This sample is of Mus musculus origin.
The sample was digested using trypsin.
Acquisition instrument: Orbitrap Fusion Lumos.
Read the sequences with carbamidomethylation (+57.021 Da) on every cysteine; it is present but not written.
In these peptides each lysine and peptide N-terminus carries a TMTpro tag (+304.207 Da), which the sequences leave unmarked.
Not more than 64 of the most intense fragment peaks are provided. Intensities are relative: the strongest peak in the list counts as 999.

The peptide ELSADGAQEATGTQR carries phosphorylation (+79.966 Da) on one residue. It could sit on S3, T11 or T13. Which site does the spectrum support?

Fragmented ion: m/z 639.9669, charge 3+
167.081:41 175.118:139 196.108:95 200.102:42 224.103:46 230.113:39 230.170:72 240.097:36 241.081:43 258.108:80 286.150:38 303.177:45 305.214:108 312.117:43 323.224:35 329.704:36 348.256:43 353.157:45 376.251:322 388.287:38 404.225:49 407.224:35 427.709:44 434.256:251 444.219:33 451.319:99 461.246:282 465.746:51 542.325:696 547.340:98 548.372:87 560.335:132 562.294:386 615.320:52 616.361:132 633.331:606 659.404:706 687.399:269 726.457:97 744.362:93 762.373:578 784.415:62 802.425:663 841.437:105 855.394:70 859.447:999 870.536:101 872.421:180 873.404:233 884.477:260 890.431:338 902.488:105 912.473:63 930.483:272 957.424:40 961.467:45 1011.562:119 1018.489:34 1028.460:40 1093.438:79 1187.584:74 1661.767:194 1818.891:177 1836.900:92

The ions y5 at 562.294, y6 at 633.331 and y7 at 762.373 fit S3 and not T11. The ion evidence from y5 at 562.294, y6 at 633.331 and y7 at 762.373 matches a modified S3 and not a modification on T13. Site: S3. Peptide: ELS[Phospho]ADGAQEATGTQR.

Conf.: 99%
Explained peaks:
175.118: y1
200.102: internal AQ
230.113: internal TQ
240.097: internal QE-18
258.108: internal QE
286.150: y2-17
303.177: y2
305.214: tag ion
404.225: y3
434.256: b1
444.219: y4-17
461.246: y4
547.340: b2
562.294: y5
615.320: y6-18
616.361: b3-98
633.331: y6
687.399: b4-98
744.362: y7-18
762.373: y7
802.425: b5-98
859.447: b6-98
872.421: y8-18
873.404: y8-17
890.431: y8
930.483: b7-98
957.424: b6
961.467: y9
1018.489: y10
1028.460: b7
1187.584: b9-98